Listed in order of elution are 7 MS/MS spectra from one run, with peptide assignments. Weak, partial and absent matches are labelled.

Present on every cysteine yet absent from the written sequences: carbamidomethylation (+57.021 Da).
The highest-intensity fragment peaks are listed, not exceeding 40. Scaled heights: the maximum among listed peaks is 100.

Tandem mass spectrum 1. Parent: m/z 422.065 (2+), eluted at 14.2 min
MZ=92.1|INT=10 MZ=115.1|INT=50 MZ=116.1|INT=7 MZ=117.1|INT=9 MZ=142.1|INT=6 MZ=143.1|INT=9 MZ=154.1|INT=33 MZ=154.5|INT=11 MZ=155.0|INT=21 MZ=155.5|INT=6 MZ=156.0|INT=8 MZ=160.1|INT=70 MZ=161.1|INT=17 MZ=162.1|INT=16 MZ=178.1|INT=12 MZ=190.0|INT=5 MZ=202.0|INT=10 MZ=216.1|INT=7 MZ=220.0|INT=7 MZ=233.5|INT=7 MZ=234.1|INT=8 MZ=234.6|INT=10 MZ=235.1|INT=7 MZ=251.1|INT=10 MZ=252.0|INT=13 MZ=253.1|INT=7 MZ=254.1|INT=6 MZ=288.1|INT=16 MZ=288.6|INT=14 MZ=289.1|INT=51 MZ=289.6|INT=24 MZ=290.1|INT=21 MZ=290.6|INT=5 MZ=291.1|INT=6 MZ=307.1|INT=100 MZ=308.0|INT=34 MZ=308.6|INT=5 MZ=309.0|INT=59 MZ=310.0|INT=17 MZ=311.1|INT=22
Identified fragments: none
Proposed peptides: unassigned

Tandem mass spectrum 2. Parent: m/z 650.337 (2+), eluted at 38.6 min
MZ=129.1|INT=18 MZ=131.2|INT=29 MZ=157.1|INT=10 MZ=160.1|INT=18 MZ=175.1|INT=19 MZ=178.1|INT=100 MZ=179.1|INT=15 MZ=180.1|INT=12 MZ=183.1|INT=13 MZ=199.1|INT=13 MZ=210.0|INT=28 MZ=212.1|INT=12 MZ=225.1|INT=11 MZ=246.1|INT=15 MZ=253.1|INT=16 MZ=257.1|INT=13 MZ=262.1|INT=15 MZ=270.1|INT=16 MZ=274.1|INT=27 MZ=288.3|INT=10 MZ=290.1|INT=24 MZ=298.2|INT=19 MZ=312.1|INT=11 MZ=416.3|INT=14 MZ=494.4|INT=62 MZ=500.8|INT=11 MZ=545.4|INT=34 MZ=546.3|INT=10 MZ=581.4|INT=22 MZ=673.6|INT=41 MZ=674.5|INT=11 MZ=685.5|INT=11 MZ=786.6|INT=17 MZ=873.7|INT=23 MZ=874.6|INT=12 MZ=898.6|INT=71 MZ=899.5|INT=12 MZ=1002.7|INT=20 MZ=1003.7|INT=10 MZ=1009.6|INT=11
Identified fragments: none
Proposed peptides: not identified

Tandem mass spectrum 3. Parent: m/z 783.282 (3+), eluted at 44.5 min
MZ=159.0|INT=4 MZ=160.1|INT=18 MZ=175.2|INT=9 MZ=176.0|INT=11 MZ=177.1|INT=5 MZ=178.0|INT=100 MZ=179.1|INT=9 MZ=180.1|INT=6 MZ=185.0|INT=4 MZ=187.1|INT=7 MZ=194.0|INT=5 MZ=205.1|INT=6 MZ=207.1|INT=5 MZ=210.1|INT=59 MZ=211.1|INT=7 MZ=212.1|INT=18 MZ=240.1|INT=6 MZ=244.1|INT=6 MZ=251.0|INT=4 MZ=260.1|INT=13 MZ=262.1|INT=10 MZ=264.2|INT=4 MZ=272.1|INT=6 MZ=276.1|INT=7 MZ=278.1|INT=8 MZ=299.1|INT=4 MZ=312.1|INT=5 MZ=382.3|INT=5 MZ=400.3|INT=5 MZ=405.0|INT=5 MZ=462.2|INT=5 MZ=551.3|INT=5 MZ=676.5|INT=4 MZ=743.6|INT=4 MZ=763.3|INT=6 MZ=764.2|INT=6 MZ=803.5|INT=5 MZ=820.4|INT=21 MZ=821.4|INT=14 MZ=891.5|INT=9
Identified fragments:
175.2	y1
276.1	b2
382.3	y6^2+
405.0	b3
462.2	b4
551.3	y4
763.3	y6
820.4	y7
821.4	y7 isotope
891.5	y8
Proposed peptides: {"CDEGQCVCDEGFAGPDCSER": "good"}
Mods: only the fixed ones | Backbone bonds with an ion: 8 of 19

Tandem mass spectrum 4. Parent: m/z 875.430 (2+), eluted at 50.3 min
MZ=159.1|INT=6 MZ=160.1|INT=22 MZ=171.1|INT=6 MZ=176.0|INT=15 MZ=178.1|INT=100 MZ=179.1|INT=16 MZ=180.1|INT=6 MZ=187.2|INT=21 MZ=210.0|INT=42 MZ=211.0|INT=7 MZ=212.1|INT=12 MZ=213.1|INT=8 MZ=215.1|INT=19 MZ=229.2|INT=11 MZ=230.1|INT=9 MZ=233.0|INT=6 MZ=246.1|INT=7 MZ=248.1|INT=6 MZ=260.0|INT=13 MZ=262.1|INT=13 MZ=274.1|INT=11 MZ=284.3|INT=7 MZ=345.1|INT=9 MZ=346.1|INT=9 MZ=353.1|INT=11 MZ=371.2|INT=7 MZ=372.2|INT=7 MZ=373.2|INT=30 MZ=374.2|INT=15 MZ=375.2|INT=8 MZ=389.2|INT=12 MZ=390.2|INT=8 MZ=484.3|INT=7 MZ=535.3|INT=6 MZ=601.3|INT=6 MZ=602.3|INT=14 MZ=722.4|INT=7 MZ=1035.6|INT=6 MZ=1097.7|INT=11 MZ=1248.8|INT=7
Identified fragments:
187.2	a2
215.1	b2
248.1	y2
274.1	a3
284.3	b3-18
371.2	b4-18
389.2	b4
484.3	b5-18
601.3	b6
1248.8	y11
Proposed peptides: {"DVSSIVDSNQQESITK": "good"}
Mods: none | Backbone bonds with an ion: 5 of 15

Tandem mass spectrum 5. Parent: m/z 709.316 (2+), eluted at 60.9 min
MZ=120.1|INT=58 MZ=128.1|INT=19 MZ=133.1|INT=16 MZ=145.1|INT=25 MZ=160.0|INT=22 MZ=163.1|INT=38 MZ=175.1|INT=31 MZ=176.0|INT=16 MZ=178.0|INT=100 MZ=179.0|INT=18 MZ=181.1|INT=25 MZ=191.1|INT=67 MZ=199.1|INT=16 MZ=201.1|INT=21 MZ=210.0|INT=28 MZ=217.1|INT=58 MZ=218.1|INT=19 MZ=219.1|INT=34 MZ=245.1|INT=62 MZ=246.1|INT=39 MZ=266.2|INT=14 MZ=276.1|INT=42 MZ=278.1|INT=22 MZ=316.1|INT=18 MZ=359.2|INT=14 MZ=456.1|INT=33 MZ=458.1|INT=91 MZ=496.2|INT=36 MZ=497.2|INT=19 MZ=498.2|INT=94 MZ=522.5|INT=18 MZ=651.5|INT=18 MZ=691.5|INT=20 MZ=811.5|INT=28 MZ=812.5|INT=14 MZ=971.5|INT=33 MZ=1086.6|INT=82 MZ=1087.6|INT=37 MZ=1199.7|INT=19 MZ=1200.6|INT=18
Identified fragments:
120.1	Imm-F
175.1	y1
191.1	a2
201.1	b2-18
219.1	b2
359.2	y3
522.5	y4
651.5	y5
811.5	y6
812.5	y6 isotope
971.5	y7
1086.6	y8
1087.6	y8 isotope
1199.7	y9
1200.6	y9 isotope
Proposed peptides: {"AFLDCCEYIAR": "firm"}
Mods: only the fixed ones | Backbone bonds with an ion: 8 of 10

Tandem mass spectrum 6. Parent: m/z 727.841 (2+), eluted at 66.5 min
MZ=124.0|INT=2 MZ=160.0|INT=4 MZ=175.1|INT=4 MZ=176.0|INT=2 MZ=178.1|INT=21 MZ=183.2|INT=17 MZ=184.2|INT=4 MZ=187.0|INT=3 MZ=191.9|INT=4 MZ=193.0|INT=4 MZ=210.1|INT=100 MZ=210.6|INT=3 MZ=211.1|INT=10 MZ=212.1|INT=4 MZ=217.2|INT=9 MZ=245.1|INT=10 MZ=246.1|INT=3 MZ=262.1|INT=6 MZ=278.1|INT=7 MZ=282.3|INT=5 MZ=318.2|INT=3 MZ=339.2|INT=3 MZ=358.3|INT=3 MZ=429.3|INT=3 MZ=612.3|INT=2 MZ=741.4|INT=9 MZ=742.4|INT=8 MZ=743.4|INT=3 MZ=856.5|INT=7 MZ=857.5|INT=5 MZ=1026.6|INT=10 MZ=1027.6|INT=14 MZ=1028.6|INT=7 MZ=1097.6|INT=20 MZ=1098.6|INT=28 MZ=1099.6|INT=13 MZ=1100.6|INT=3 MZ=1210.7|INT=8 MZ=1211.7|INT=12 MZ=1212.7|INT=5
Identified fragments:
175.1	y1
217.2	a2
245.1	b2
318.2	y2-17
358.3	b3
429.3	b4
612.3	y4
741.4	y5
856.5	y6
1026.6	y8
1097.6	y9
1210.7	y10
Proposed peptides: {"FPLAGLDENYCR": "firm"}
Mods: only the fixed ones | Backbone bonds with an ion: 7 of 11

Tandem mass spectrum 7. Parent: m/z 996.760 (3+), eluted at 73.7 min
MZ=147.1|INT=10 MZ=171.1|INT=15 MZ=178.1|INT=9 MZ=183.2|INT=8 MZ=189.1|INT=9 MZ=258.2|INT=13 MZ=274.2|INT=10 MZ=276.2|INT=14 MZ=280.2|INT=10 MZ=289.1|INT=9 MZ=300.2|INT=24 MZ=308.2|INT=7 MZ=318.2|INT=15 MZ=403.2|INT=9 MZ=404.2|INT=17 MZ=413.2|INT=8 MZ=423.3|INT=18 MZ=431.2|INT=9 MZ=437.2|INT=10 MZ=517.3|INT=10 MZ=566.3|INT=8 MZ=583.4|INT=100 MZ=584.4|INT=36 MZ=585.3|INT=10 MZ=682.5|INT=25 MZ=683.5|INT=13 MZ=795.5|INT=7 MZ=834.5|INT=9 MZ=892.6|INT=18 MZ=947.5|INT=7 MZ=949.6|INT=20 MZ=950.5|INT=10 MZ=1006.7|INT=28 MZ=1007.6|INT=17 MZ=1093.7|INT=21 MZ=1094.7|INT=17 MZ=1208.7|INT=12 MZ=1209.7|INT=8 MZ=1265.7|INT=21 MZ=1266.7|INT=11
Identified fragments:
147.1	y1
171.1	b2-18
189.1	b2
258.2	y2-18
276.2	y2
300.2	b3-18
318.2	b3
413.2	b4-18
423.3	y3
431.2	b4
566.3	y4-17
583.4	y4
584.4	y4 isotope
682.5	y5
683.5	y5 isotope
795.5	y6
834.5	b8
892.6	y7
947.5	b9
949.6	y8
950.5	y8 isotope
1006.7	y9
1007.6	y9 isotope
1093.7	y10
1094.7	y10 isotope
1208.7	y11
1209.7	y11 isotope
1265.7	y12
1266.7	y12 isotope
Proposed peptides: {"STELCAGDLAGGTDSCQGDSGGPLVCFEK": "firm"}
Mods: only the fixed ones | Backbone bonds with an ion: 17 of 28

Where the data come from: The digest was prepared with trypsin. Fragmentation type: HCD. Fragments were measured at unit resolution, so match them within 0.5 m/z.